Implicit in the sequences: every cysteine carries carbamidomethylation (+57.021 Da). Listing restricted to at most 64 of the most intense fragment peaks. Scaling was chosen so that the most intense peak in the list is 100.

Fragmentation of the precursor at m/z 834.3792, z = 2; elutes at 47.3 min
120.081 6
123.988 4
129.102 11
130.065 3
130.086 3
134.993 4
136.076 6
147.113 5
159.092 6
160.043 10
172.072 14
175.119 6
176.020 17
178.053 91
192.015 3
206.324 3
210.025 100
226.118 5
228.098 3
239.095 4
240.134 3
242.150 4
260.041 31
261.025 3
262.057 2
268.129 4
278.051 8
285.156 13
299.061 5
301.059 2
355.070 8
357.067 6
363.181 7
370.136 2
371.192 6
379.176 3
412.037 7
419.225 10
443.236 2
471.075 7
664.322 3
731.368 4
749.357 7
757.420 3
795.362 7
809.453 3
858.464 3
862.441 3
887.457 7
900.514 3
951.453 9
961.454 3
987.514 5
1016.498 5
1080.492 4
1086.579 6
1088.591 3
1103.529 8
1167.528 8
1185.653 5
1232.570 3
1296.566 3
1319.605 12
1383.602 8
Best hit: NGLSESEGVMWVGM[Oxidation]R
Match probability: 80%
Alternative assignments: NGLSESEGVM[Oxidation]WVGMR [20%]
Localization is not certain.
Protein match: NACHT, LRR and PYD domains-containing protein 9 (NLRP9, Q7RTR0)
Species: Homo sapiens
Measured neutral mass: 1666.744 Da
What each peak is (top candidate): 159.092: W immonium, 172.072: b2, 175.119: y1, 268.129: b3-17, 285.156: b3, 379.176: y3, 664.322: y5, 731.368: y6-64, 795.362: y6, 887.457: y8-64, 951.453: y8, 1016.498: y9-64, 1080.492: y9, 1103.529: y10-64, 1167.528: y10, 1232.570: y11-64, 1296.566: y11, 1319.605: y12-64, 1383.602: y12

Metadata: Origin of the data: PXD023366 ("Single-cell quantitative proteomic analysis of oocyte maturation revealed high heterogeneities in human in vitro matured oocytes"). Taxonomy: Homo sapiens. Experimental condition: material: oocyte (single cell); time: metaphase II; treatment: in vivo maturation. Digestion of the proteins employed trypsin. Fragmentation was carried out by HCD, with Q Exactive HF as the instrument.